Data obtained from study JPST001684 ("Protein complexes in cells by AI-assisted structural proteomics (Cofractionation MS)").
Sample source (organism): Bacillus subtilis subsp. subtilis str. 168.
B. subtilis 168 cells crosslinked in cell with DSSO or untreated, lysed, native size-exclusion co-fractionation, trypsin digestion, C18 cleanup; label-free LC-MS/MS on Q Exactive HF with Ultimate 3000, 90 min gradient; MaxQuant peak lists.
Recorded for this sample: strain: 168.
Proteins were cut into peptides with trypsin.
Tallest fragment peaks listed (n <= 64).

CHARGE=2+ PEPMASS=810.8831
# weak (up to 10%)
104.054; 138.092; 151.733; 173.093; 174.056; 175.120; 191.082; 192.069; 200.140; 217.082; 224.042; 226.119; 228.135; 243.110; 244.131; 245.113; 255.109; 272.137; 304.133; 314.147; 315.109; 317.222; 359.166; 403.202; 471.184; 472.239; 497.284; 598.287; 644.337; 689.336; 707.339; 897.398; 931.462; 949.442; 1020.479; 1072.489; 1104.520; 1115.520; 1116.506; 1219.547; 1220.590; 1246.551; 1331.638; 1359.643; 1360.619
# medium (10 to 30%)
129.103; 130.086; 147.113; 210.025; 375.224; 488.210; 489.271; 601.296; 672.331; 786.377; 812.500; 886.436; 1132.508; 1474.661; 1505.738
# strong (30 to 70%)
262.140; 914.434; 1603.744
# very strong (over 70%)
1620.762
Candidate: DRSEIANQW(+31.99)NLDK
How sure: 0.90
Mass error: -1.4 ppm; Intensity explained: 75%; Bond coverage: 12 of 12; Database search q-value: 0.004; Protein: Glycerol kinase (glpK, P18157); Protein positions: 455-467; Species: Bacillus subtilis; Measured neutral mass: 1619.752 Da; Order not fixed by the main ion series: none
Marked peaks: 129.103 [y1-H2O+], 130.086 [y1-NH3+], 147.113 [y1+], 200.140 [int NL-CO], 217.082 [int SE], 228.135 [int NL], 243.110 [int NQ], 244.131 [y2-H2O+], 245.113 [y2-NH3+], 255.109 [b2-NH3+], 262.140 [y2+], 272.137 [b2+], 314.147 [int ANQ], 359.166 [b3+], 375.224 [y3+], 471.184 [b4-NH3+], 472.239 [y4-NH3+], 488.210 [b4+], 489.271 [y4+], 601.296 [b5+], 644.337 [a6+], 672.331 [b6+], 689.336 [y5-H2O+], 707.339 [y5+], 786.377 [b7+], 886.436 [a8+], 914.434 [b8+], 949.442 [y7+], 1020.479 [y8+], 1132.508 [b9+], 1246.551 [b10+], 1331.638 [y11-H2O+], 1359.643 [b11+], 1474.661 [b12+], 1505.738 [y12+], 1620.762 [prec+]